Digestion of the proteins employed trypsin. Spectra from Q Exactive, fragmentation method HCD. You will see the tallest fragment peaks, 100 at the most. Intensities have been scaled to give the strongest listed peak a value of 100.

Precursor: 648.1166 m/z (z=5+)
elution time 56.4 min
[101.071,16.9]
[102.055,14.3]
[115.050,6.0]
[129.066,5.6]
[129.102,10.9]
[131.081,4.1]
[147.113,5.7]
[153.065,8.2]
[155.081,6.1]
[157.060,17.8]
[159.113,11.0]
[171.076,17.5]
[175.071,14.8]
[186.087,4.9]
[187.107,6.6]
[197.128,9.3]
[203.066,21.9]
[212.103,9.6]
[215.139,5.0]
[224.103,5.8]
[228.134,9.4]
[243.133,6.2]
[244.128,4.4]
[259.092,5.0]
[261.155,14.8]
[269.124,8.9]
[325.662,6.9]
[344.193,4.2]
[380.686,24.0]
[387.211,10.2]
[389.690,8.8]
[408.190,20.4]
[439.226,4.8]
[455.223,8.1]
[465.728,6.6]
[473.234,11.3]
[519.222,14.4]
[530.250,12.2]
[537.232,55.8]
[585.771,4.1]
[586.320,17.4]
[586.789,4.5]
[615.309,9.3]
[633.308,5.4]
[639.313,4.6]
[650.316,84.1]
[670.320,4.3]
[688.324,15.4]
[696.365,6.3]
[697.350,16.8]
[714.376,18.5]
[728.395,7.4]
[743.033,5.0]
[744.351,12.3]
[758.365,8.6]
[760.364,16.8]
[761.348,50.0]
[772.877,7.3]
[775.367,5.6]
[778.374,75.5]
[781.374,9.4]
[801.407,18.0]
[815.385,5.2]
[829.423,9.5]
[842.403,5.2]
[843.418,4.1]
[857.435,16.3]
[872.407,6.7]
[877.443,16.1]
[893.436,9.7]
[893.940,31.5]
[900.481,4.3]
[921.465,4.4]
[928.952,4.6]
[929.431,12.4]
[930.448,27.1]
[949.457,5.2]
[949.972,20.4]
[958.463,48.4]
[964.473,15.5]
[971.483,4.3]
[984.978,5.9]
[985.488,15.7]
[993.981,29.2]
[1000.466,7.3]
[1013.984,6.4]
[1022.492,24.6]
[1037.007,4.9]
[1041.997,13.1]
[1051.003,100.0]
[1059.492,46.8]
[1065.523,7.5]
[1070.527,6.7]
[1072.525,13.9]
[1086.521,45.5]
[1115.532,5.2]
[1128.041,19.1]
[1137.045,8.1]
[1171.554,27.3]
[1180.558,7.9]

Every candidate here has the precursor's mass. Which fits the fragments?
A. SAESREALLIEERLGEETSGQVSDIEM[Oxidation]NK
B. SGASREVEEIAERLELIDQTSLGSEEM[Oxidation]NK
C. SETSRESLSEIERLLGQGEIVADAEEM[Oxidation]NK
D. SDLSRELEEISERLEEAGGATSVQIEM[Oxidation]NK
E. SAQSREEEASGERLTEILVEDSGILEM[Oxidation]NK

The answer is D, SDLSRELEEISERLEEAGGATSVQIEM[Oxidation]NK. Totals of matched b and y ions: 9 for A, 7 for B, 6 for C, 34 for D and 10 for E.

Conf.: confident, 99%
Peak annotations: 101.071 immonium Q, 102.055 immonium E, 115.050 internal-GG, 129.066 internal-AG, 129.102 y1-H2O, 131.081 y2 2+, 147.113 y1, 159.113 internal-SV-CO, 175.071 a2, 186.087 internal-AGG, 187.107 internal-SV, 203.066 b2, 215.139 internal-EL-CO, 228.134 internal-VQ, 243.133 internal-EL, 244.128 y2-NH3, 259.092 internal-EE, 261.155 y2, 325.662 y5 2+, 344.193 y3-CH4SO, 380.686 y6-H2O 2+, 389.690 y6 2+, 408.190 y3, 439.226 y7 2+, 465.728 b8 2+, 473.234 y4-CH4SO, 519.222 y4-H2O, 530.250 b9 2+, 537.232 y4, 586.320 y5-CH4SO, 586.789 b10 2+, 639.313 b16 3+, 650.316 y5, 670.320 b6-H2O, 688.324 b6, 714.376 y6-CH4SO, 758.365 b21 3+, 760.364 y6-H2O, 761.348 y6-NH3, 772.877 b13 2+, 778.374 y6, 801.407 b7, 829.423 b14 2+, 877.443 y7, 893.436 y24 3+, 893.940 b15 2+, 900.481 y8-CH4SO, 930.448 b8, 949.457 b16-H2O 2+, 958.463 b16 2+, 964.473 y8, 984.978 b17-H2O 2+, 993.981 b17 2+, 1013.984 b18-NH3 2+, 1022.492 b18 2+, 1041.997 b19-H2O 2+, 1051.003 b19 2+, 1059.492 b9, 1065.523 y9, 1086.521 b20 2+, 1128.041 b21-H2O 2+, 1137.045 b21 2+, 1171.554 b22-H2O 2+, 1180.558 b22 2+